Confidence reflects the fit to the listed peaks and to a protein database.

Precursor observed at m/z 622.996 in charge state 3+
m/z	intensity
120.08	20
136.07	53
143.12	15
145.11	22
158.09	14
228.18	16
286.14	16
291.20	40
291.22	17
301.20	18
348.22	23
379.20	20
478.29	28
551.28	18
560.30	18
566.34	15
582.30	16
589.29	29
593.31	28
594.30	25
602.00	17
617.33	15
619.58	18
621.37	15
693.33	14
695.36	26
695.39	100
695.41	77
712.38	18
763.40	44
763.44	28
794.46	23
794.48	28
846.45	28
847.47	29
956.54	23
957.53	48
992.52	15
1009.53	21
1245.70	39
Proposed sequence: [iTRAQ4plex]-K[iTRAQ4plex]YDVYM[Oxidation]GIDVFGR
Probability correct: 99%
Competing matches: none
Modifications: an iTRAQ 4-plex tag on the N-terminus, an iTRAQ 4-plex tag on K1 and oxidation on M6; Calculated monoisotopic mass: 1865.9589 Da; Share of listed intensity explained: 35%; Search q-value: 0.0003; Order taken from the database: K1-D3, G7-I8, V10-R13
Peak identities:
695.39 → b3
136.07 → imm. Y
957.53 → b5
763.40 → y7
593.31 → y5
695.36 → b9 2+
794.46 → b4
145.11 → intact tag
120.08 → imm. F
617.33 → precursor-NH3 3+

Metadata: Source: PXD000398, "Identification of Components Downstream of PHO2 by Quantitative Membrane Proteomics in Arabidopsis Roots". The sample was taken from Arabidopsis thaliana. The study searched for proteins downstream of the ubiquitin-conjugating enzyme PHO2 in Arabidopsis roots. It used iTRAQ-labelled quantitative membrane proteomics, comparing wild type and the pho2 mutant under two phosphate growth conditions, with SCX-fractionated replicate sets. Sample details: material: root; fraction: SCX fraction 48. Enzyme: trypsin. Spectra were acquired on TripleTOF 5600.